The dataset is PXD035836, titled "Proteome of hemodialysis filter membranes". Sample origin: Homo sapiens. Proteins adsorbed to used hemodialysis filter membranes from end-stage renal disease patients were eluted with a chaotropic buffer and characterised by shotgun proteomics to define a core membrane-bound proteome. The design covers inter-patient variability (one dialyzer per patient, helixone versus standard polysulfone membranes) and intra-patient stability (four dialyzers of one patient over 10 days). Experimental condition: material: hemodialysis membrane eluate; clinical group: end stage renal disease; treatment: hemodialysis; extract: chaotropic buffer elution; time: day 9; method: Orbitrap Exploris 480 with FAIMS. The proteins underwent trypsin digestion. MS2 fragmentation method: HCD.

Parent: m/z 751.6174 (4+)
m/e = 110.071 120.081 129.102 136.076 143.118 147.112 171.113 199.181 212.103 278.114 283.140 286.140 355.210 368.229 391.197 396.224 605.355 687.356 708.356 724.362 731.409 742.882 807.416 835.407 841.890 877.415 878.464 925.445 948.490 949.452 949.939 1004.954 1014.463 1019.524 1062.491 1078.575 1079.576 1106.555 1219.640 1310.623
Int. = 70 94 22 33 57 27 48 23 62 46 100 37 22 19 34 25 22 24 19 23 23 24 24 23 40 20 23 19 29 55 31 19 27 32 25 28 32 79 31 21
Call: YNLVLGAFVEGSAGDSLTFHNNQSFSTK (prob. 0.90)
Calculated monoisotopic mass: 3002.4410 Da
Intensity explained: 43%
Backbone bonds with an ion: 11 of 27
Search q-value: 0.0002
From protein: Ficolin-2 (FCN2, Q15485)
Taxon: Homo sapiens
Precursor neutral mass: 3002.440 Da
Stretches of unproven order: Y1-N2, V4-A7, V9-E10, G11-S12, G14-L17, T18-F19, N21-T27
Identified fragments: 110.07 = immonium H | 120.08 = immonium F | 129.10 = y(1)-H2O+ | 136.08 = immonium Y | 147.11 = y(1)+ | 278.11 = b(2)+ | 286.14 = internal VEG | 391.20 = b(3)+ | 731.41 = b(7)+ | 841.89 = y(15)++ | 877.42 = y(16)++ | 878.46 = b(8)+ | 925.45 = y(8)+ | 949.45 = y(18)++ | 1004.95 = y(19)-H2O++ | 1062.49 = y(9)+ | 1310.62 = y(11)+